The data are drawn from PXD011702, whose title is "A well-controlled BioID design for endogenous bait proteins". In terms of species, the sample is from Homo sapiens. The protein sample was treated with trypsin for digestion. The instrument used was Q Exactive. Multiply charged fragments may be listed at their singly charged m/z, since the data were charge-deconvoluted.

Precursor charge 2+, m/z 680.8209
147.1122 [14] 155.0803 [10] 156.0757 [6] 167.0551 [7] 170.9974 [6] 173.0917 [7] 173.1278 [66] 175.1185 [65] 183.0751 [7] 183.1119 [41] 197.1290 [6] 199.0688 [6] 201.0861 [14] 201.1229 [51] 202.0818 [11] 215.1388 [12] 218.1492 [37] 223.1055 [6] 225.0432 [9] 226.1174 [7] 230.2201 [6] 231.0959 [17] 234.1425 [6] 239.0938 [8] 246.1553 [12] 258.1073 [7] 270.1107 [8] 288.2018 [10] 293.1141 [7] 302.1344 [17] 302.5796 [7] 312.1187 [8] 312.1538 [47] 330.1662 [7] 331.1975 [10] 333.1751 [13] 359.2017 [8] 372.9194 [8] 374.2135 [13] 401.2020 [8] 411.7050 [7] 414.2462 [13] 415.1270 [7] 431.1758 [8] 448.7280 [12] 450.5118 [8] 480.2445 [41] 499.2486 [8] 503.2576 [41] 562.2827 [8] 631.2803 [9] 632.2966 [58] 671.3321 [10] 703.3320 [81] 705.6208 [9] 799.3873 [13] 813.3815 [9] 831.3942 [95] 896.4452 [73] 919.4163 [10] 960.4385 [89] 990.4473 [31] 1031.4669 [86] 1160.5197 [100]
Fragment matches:
175.12: y1 +R
246.16: y2 +A
374.21: y3 +Q
503.26: y4 +E
632.30: y5 +E
703.33: y6 +A
831.39: y7 +Q
960.44: y8 +E
1031.47: y9 +A
1160.52: y10 +E
631.28: y11++ +T
201.12: b2 +VT
330.17: b3 +E
401.20: b4 +A
813.38: y7-H2O
183.11: b2-H2O
312.15: b3-H2O
173.13: a2
173.09: int(EA-CO)
183.08: int(EA-H2O)
201.09: int(EA)
231.10: int(TE)
258.11: int(EQ)
302.13: int(TEA)
431.18: int(TEAE)
Candidate: VTEAEQAEEQAR, very strong, 99%
Mods: none
Calculated monoisotopic mass: 1359.6266 Da
Mass error: +0.4 ppm
Source protein: Transducin beta-like protein 3 (TBL3, Q12788)
Taxon: Homo sapiens
Precursor neutral mass: 1359.627 Da
Cleavage: one end was not made by the enzyme